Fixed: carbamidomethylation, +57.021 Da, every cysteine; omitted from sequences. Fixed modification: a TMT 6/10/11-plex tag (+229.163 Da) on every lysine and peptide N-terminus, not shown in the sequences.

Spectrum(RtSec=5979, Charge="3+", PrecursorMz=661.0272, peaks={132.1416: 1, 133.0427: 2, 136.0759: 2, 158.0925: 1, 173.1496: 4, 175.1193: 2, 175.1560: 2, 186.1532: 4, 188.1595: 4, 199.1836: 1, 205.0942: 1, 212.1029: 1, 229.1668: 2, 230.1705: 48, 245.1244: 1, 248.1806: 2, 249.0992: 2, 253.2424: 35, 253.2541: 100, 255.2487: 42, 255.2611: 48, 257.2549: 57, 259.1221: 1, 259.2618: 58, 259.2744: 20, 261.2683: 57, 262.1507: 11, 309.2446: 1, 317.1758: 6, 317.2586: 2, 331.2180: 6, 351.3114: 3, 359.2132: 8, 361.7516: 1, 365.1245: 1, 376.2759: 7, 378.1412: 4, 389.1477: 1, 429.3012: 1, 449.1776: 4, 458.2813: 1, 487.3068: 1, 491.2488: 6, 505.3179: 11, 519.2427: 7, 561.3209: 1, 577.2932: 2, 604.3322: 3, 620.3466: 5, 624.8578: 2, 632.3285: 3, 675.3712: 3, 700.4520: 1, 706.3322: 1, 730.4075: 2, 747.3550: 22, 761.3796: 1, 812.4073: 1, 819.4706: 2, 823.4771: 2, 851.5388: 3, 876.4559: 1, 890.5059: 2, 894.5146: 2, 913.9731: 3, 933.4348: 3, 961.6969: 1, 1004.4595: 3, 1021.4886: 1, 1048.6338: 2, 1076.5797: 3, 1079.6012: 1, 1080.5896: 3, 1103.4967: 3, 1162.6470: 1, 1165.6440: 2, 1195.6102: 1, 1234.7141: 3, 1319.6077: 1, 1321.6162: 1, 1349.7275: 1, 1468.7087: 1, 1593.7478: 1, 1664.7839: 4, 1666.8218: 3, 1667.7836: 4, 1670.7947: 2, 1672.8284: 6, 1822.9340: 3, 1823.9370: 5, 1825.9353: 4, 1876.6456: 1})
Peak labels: y1 +K = 376.2759 | y2 +E = 505.3179 | y3 +D = 620.3466 | y5 +AK = 1048.6338 | y6 +W = 1234.7141 | y7 +D = 1349.7275 | y7++ = 675.3712 | b1 +E = 359.2132 | b2 +C = 519.2427 | b3 +I = 632.3285 | b4 +D = 747.3550 | b5 +W = 933.4348 | b6 +A = 1004.4595 | y2-H2O = 487.3068 | a1 = 331.2180 | a2 = 491.2488 | a3 = 604.3322 | imm C(cam) = 133.0427 | whole tag = 230.1705
Leading candidate: ECIDWAKDEK (confidence 90%)
Modifications: only the fixed ones; Precursor mass error: +0.1 ppm; Cleavages seen: 9 of 9; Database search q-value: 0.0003; Organism: Mytilus galloprovincialis; Precursor neutral mass: 1980.060 Da; Order not fixed by the main ion series: none

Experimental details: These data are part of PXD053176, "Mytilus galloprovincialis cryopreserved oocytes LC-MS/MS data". Sample organism: Mytilus galloprovincialis. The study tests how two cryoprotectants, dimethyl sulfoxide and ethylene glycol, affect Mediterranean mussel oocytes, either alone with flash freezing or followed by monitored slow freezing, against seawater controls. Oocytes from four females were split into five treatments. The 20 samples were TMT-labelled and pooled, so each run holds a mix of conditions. Proteins were cut into peptides with trypsin. Mass spectrometer: LTQ Orbitrap Elite.